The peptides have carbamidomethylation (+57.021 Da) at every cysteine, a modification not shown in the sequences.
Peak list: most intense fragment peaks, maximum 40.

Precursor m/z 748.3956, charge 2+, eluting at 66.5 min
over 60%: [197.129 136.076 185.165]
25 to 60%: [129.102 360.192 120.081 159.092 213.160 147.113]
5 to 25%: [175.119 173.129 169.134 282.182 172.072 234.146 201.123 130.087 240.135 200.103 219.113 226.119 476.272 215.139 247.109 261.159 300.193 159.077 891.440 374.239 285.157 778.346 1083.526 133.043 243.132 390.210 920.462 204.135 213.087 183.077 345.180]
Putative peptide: IVSLYDETVIESK (prob. 0.90)
PTMs: none
Calculated monoisotopic mass: 1494.7817 Da
Share of listed intensity explained: 44%
Interpreted peaks:
m/z 129.102: y1-H2O
m/z 130.087: y1-NH3
m/z 136.076: Imm-Y
m/z 147.113: y1
m/z 185.165: a2
m/z 213.160: b2
m/z 234.146: y2
m/z 282.182: b3-H2O
m/z 300.193: b3
m/z 345.180: y3-H2O
m/z 476.272: y4
m/z 920.462: y8
m/z 1083.526: y9

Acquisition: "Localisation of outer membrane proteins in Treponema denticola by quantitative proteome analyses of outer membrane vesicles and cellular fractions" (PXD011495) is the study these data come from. Sampled organism(s): Treponema denticola ATCC 35405. Experimental condition: strain: ATCC 35405. The peptides result from digestion with trypsin. The peptide ions were fragmented by HCD; the mass spectrometer was Q Exactive.